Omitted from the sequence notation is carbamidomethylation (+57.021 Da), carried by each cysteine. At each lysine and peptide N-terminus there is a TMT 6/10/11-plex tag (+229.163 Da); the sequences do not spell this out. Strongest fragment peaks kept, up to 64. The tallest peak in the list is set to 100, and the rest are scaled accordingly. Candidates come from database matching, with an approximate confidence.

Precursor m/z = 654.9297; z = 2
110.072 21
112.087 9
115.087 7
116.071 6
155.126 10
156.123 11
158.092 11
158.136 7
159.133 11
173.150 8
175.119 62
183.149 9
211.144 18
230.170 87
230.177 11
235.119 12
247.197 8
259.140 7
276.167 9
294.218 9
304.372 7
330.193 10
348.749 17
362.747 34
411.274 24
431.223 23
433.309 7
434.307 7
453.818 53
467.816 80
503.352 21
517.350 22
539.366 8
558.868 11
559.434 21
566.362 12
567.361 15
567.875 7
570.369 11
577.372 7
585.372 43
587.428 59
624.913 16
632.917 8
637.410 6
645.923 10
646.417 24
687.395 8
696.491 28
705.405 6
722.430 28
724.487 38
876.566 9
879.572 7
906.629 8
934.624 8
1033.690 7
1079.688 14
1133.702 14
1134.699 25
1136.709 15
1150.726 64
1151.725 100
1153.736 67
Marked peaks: y1 175.119, y2 276.167, y5 585.372, y6 722.430, b1 587.428, b2 724.487, b4 934.624, b4++ 467.816, b5 1033.690, b5++ 517.350, b6++ 567.875, y1-NH3 158.092, y2-NH3 259.140, y5-H2O 567.361, y6-NH3 705.405, b6-H2O++ 558.868, a1 559.434, a2 696.491, a4 906.629, precursor-H2O++ 645.923, precursor-NH3++ 646.417, imm. H 110.072, imm. R-NH3 112.087, tag ion 230.170
Match: KHPLVTR, probable, 90%
Mods: only the fixed ones | Formula: C54[13C]8H107N15[15N]2O13 | Calculated mass: 1307.8443 Da | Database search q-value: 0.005 | Protein's organism: Homo sapiens | Precursor neutral mass: 1307.845 Da | Order taken from the database: P3-L4

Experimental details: The sample originates from Homo sapiens. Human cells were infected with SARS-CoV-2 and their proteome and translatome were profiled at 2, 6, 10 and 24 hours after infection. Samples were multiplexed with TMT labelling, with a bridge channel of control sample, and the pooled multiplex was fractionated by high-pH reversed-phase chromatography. Conditions of this sample: run type: fraction series; material: cells; fraction: 8. Protein digestion was performed with trypsin. The fragmentation method was HCD, and the measurements were made on Q Exactive HF.